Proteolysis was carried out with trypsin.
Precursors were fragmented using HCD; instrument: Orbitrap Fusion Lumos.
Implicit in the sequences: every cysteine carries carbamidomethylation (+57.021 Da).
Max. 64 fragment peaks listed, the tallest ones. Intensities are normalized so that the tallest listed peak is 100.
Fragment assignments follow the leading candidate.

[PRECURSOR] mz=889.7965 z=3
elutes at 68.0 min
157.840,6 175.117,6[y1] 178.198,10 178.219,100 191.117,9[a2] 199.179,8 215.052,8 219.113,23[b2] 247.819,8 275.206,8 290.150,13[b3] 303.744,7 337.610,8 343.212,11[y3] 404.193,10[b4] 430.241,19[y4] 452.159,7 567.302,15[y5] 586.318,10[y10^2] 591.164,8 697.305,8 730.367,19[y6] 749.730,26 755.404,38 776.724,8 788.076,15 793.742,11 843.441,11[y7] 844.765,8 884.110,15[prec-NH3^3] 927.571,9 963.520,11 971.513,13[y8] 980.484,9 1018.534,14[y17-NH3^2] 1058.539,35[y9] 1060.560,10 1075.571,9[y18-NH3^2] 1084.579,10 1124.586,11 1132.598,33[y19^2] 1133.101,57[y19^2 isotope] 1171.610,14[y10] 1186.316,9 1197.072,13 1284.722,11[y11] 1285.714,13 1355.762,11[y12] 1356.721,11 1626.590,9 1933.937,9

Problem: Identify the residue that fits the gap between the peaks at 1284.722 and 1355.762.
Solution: The interval measures 71.040 and matches alanine (A), residue mass 71.037.

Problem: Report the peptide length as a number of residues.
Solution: The peptide has 23 residues.

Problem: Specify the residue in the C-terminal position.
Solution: Arginine, written R.

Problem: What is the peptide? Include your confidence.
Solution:
#1 FAANPNQNK(gg)NVALLSQLYHSPAR | 99%

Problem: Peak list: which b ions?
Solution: b2, b3 and b4.

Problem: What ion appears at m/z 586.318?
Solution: m/z 586.318, ion y10^2, the last 10 residues (LSQLYHSPAR), charge 2+.